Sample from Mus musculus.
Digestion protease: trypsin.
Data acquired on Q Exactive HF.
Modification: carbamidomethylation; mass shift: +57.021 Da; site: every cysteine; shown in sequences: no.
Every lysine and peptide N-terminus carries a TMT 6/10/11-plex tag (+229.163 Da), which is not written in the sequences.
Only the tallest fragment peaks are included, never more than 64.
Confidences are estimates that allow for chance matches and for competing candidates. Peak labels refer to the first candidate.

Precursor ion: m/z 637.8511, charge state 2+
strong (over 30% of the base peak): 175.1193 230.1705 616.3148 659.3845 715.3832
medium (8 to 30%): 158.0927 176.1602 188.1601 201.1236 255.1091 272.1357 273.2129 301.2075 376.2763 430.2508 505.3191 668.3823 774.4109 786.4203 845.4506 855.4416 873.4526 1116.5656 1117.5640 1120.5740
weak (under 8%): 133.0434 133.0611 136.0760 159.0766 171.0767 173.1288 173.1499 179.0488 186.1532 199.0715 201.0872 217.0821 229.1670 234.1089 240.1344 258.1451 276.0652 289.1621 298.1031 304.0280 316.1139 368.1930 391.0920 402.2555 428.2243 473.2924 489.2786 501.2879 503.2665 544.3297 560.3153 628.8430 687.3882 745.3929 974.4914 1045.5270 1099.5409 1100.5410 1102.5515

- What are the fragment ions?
  y(1)	175.1193
y(2)	289.1621
y(4)	489.2786
y(5)	560.3153
y(6)	659.3845
y(7)	774.4109
y(8)	845.4506
y(9)	974.4914
b(1)	301.2075
b(2)	430.2508
b(3)	501.2879
b(4)	616.3148
b(5)	715.3832
b(6)	786.4203
b(7)	873.4526
y(1)-NH3	158.0927
y(2)-NH3	272.1357
b(7)-H2O	855.4416
a(1)	273.2129
a(2)	402.2555
a(3)	473.2924
a(5)	687.3882
prec-H2O++	628.8430
int. AS	159.0766
int. SL-CO	173.1288
int. EA	201.0872
int. SL	201.1236
int. VAS-H2O	240.1344
int. VAS	258.1451
int. EAD-H2O	298.1031
int. EAD	316.1139
intact tag	230.1705

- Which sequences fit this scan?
  AEADVASLNR (near certain)

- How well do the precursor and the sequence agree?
  The mass error is +3.7 ppm, as the calculated m/z is 637.8487.